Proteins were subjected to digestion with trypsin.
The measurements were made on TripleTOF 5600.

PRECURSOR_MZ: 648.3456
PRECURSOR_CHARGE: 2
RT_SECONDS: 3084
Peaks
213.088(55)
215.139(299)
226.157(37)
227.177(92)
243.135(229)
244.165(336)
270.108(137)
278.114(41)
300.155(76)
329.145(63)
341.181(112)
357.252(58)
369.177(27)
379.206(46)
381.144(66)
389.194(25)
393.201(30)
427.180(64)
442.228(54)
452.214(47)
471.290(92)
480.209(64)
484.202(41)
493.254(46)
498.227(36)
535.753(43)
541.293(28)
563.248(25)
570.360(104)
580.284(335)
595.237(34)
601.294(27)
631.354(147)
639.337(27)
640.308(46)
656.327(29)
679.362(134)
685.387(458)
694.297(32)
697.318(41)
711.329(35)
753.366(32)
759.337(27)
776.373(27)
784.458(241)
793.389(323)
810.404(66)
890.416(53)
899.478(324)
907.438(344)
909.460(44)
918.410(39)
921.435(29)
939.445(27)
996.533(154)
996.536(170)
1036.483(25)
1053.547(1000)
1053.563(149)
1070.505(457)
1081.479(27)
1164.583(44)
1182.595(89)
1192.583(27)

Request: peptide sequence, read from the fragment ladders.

Neutral mass 1294.677 Da (precursor m/z 648.3456, 2+).

Here is the y series, read from the C-terminus and starting from water plus a proton (19.018):
y2 244.165: +225.147 = a gap that could be K + P
y3 357.252: +113.087 = L/I
y4 471.290: +114.038 = N
y5 570.360: +99.070 = V
y6 685.387: +115.027 = D
y7 784.458: +99.071 = V
y8 899.478: +115.020 = D
y9 996.536: +97.058 = P
y10 1053.563: +57.027 = G
y11 1182.595: +129.032 = E
Step from the last y ion to MH+: 113.09 = L/I

b series, N-terminal residue first, counted from a proton (1.007):
b2 243.135: +242.128 = a gap that could be E + L/I, or K + N
b3 300.155: +57.020 = G
b? 939.445: +639.290 = a gap, not read here
Last b ion to whole peptide (MH+, less water): 338.23 = a gap, not read here

Together the steps give LEGPDVDVNL{225.147}, with each open stretch written as its mass. Leu and Ile weigh the same, so both are written L.

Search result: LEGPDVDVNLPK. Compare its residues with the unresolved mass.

225.147 Da is PK, whose residues add up to 225.148.
Total: 1294.677 Da calculated, 1294.677 Da from the precursor.

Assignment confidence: high, 99%
Fragment assignments: y2 244.165; y3 357.252; y4 471.290; y5 570.360; y6 685.387; y7 784.458; y8 899.478; y9 996.536; y10 1053.563; y11 1182.595; b2 243.135; b3 300.155; b9 939.445; y2-18 226.157; y11-18 1164.583; b9-18 921.435; a2 215.139; prec-18^2+ 639.337; int(GPD) 270.108; int(DVN) 329.145; int(GPDV) 369.177; int(PDVD) 427.180; int(DVNL) 442.228